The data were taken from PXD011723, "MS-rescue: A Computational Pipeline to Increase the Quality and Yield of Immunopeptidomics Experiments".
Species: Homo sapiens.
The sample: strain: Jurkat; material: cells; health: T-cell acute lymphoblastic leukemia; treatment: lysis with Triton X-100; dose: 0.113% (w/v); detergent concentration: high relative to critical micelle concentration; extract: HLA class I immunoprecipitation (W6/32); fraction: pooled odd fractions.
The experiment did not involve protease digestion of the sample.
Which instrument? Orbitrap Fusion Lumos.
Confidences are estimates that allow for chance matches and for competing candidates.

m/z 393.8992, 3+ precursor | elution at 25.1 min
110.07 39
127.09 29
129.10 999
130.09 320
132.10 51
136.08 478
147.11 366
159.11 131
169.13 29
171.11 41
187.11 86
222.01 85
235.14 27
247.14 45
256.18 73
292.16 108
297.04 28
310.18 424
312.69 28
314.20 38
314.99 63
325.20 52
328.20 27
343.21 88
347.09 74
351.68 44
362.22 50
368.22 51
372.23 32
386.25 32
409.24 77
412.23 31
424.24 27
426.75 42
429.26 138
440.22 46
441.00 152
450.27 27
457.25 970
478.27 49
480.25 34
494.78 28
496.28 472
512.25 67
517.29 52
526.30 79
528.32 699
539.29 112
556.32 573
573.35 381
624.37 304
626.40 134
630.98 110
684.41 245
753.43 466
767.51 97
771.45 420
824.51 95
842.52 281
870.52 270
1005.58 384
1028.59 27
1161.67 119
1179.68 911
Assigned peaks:
y1 +K 147.11
y2 +Y 310.18
y3 +V 409.24
y4 +S 496.28
y5 +K 624.37
y5++ 312.69
b2 +RV 256.18
b3 +S 343.21
b4 +N 457.25
b5 +V 556.32
b6 +K 684.41
b7 +S 771.45
b8 +V 870.52
b9++ +Y 517.29
y1-H2O 129.10
y1-NH3 130.09
y2-H2O 292.16
y4-H2O 478.27
y9-H2O 1005.58
b3-H2O 325.20
b4-NH3 440.22
b5-NH3 539.29
b7-H2O 753.43
b8-H2O++ 426.75
a4 429.26
a5 528.32
a8 842.52
prec 1179.68
internal VS-CO 159.11
internal VS 187.11
imm. Y 136.08
Top hit: RVSNVKSVYK [99%]
Precursor mass error: -1.2 ppm
Backbone bonds with an ion: 8 of 9
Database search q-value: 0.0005
From protein: DNA replication licensing factor MCM4 (MCM4, P33991)
Protein positions: 404-413
Neutral mass: 1178.676 Da